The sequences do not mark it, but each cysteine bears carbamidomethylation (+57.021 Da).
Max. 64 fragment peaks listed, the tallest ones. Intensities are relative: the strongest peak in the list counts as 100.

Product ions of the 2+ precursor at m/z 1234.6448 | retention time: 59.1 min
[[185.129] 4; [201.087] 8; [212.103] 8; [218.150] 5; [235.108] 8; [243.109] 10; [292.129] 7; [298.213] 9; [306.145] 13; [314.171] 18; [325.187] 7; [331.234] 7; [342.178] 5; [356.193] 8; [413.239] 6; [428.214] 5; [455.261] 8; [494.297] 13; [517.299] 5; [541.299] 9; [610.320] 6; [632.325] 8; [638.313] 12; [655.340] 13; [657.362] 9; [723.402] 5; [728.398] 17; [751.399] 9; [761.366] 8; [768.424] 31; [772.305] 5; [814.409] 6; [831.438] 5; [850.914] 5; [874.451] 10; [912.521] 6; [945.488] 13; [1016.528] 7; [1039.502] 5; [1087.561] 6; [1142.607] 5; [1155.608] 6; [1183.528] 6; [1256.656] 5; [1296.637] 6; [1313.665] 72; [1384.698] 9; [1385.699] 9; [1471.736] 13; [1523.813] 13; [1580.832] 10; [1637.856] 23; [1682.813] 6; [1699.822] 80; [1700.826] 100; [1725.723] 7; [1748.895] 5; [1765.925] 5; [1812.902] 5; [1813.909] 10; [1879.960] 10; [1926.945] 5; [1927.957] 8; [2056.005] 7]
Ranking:
1) LAIYQNQGGPIGNTEAIAYYLAK, probability 99%
Mods: none
Chemical formula: C113H174N28O34
Theoretical neutral mass: 2467.2747 Da
Precursor mass error: +0.1 ppm
Share of listed intensity explained: 40%
Backbone bonds with an ion: 16 of 22
Protein match: Sll1640 protein (sll1640, P73046)
Protein's organism: Synechocystis sp.
Neutral mass: 2467.275 Da
Peaks accounted for: b2 at 185.129, internal GGP at 212.103, y2 at 218.150, internal QGG at 243.109, b3 at 298.213, internal EAI at 314.171, internal GGPI at 325.187, y3 at 331.234, y4 at 494.297, y5 at 657.362, y6 at 728.398, b7-NH3 at 814.409, b7 at 831.438, y17-H2O^2+ at 874.451, y8 at 912.521, b9 at 945.488, y10 at 1142.607, b11 at 1155.608, y11 at 1256.656, y12-NH3 at 1296.637, y12 at 1313.665, y14 at 1523.813, y15 at 1580.832, y16 at 1637.856, y17-NH3 at 1748.895, y17 at 1765.925, y18 at 1879.960

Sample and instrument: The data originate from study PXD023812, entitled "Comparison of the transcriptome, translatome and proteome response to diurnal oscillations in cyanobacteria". The sample under study is from Synechocystis sp. PCC 6803 substr. GT-I. The sample: strain: PCC 6803 substrain GT-I; material: cells; medium: BG-11; setting: turbidostat photobioreactor, artificial day-night light regime, 7% CO2. The sample was digested using trypsin. The spectra come from Q Exactive HF, and fragmentation was by HCD.